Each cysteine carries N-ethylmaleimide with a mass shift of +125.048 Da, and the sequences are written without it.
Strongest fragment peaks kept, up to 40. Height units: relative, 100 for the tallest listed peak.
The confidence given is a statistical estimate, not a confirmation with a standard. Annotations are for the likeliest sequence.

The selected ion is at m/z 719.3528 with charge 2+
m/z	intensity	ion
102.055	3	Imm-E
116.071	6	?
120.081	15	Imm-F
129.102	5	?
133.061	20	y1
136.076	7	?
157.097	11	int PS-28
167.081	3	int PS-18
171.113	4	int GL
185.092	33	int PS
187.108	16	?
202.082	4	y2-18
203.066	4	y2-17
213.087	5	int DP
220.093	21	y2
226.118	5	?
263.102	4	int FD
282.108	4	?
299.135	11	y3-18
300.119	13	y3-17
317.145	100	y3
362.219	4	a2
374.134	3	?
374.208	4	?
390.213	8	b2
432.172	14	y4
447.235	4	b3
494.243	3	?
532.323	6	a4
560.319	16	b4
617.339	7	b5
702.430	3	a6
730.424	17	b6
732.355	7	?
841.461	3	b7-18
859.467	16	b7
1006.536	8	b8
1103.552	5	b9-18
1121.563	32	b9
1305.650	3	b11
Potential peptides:
#1 K[GG]FGLGLEFDPSN | 0.99
Modifications: a diglycine remnant of ubiquitin on K1 | Chemical formula: C65H96N16O21 | Intensity explained: 87% | Bonds covered: 10 of 11 | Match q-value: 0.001 | From protein: Probable voltage-dependent anion-selective channel (vdac-1, Q21752) | Neutral mass: 1436.691 Da | Order not fixed by the main ion series: K1-F2

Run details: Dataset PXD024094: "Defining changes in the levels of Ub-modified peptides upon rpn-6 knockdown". The sample originates from Caenorhabditis elegans. The sample: material: whole worms; genotype: wild type; time: day 5 of adulthood; extract: diGly (K-ε-GG) peptide enrichment; treatment: rpn-6 RNAi. The sample was digested using trypsin. Acquisition details: instrument Q Exactive HF, fragmentation HCD.